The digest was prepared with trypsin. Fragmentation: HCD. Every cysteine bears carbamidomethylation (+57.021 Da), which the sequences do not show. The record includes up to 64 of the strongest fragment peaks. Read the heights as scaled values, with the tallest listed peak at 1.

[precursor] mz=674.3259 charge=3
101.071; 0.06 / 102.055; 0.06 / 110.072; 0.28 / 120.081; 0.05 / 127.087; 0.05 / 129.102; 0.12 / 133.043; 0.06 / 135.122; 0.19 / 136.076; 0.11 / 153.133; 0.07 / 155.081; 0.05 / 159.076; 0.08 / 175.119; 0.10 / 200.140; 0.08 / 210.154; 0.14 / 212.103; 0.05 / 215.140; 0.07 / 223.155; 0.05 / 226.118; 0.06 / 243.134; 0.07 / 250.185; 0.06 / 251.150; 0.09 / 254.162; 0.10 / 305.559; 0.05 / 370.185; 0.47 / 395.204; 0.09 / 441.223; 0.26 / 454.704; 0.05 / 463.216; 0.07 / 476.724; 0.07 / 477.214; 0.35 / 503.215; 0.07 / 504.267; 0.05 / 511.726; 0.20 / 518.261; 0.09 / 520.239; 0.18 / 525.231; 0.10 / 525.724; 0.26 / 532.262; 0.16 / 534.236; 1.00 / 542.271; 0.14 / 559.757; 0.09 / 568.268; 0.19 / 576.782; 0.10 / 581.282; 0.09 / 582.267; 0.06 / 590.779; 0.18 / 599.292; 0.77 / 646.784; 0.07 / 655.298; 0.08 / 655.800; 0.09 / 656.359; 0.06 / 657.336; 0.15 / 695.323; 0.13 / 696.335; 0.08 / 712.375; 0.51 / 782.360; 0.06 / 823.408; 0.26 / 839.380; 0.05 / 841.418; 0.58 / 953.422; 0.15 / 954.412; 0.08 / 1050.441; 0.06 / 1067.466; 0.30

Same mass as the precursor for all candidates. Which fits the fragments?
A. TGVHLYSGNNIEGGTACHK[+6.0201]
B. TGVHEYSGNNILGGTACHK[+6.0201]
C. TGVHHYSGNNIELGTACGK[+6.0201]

Select C (TGVHHYSGNNIELGTACGK[+6.0201]). The counts of b and y ions that match are 3 for A, 3 for B and 20 for C.

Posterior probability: 0.99
Annotated peaks:
Imm-E: 102.055
Imm-H: 110.072
Imm-C(cam): 133.043
y1-H2O: 135.122
Imm-Y: 136.076
y1: 153.133
b2: 159.076
y2: 210.154
internal IE-CO: 215.140
internal IE: 243.134
y3: 370.185
b4: 395.204
y4: 441.223
b9(2+): 477.214
a5: 504.267
b10-H2O(2+): 525.231
b10-NH3(2+): 525.724
b5: 532.262
b10(2+): 534.236
y5: 542.271
y6-H2O: 581.282
y6-NH3: 582.267
b11(2+): 590.779
y6: 599.292
b12-NH3(2+): 646.784
b12(2+): 655.298
b12(2+) isotope: 655.800
b6: 695.323
y7: 712.375
b7: 782.360
y8-H2O: 823.408
b8: 839.380
y8: 841.418
b9: 953.422
b10-NH3: 1050.441
b10: 1067.466